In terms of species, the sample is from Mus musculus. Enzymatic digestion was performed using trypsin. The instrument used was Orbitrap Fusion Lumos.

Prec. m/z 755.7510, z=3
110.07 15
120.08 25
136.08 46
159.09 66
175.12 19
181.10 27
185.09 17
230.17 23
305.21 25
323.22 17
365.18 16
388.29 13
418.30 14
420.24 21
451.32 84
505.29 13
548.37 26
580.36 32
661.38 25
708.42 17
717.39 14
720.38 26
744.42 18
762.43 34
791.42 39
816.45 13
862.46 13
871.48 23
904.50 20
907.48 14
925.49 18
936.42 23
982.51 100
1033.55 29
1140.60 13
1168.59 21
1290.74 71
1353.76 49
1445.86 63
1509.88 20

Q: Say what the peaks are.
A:
mz,ion
451.32,y(1) +K[TMTpro]
580.36,y(2) +E
708.42,y(3) +Q
871.48,y(4) +Y
420.24,b(1) +[TMTpro]-D
661.38,b(3) +LQ
762.43,b(4) +T
925.49,b(5) +Y
982.51,b(6) +G
1168.59,b(7) +W
744.42,b(4)-H2O
907.48,b(5)-H2O
1140.60,a(7)
136.08,imm. Y
159.09,imm. W
305.21,intact tag

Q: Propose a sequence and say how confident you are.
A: [TMTpro]-DLQTYGWLLYQEK[TMTpro]
Confidence: firm

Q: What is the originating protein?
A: ATP-dependent RNA helicase DHX29 (Dhx29, Q6PGC1), residues 1260 to 1272.

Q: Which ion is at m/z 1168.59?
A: m/z 1168.59, ion b(7), the first 7 residues (DLQTYGW), charge 1+.

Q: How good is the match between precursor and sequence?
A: Compared with the calculated m/z (755.7519), the error amounts to -1.2 ppm.

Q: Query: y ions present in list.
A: y1, y2, y3 and y4.